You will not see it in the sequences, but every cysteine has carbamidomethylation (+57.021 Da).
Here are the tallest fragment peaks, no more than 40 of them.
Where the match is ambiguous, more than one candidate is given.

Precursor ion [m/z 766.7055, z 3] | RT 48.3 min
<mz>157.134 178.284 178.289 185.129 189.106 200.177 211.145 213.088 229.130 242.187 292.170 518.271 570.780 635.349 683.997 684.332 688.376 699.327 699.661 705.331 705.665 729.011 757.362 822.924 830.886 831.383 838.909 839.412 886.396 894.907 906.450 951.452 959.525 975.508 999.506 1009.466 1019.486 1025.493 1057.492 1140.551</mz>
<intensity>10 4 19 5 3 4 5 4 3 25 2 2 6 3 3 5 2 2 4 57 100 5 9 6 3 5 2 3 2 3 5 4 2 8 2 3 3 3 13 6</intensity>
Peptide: IAPDLQM[+15.9949]PFEPSHENMANLK - 0.90
Modified residues: oxidation on M7
Molecular formula: C100H156N26O32S2
Matched intensity: 71%
Bonds covered: 7 of 19
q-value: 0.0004
Organism: Escherichia coli
Measured neutral mass: 2297.095 Da
Residues whose order the peaks leave open: P3-D4, P8-E10, P11-K20
Ions assigned: 157.134 [a2], 185.129 [b2], 242.187 [y2-18], 570.780 [y10^2], 705.331 [y18^3], 705.665 [y18^3 13C], 729.011 [y19^3], 757.362 [y13^2], 830.886 [y14^2], 886.396 [y15-17^2], 894.907 [y15^2], 951.452 [y16^2], 1025.493 [y9-18], 1057.492 [y18^2], 1140.551 [y10]

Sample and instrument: Biological source: Escherichia coli. Recorded for this sample: fraction: peptide SEC fraction 8. Digestion was done with trypsin. MS instrument: Orbitrap Fusion Lumos | fragmentation: HCD.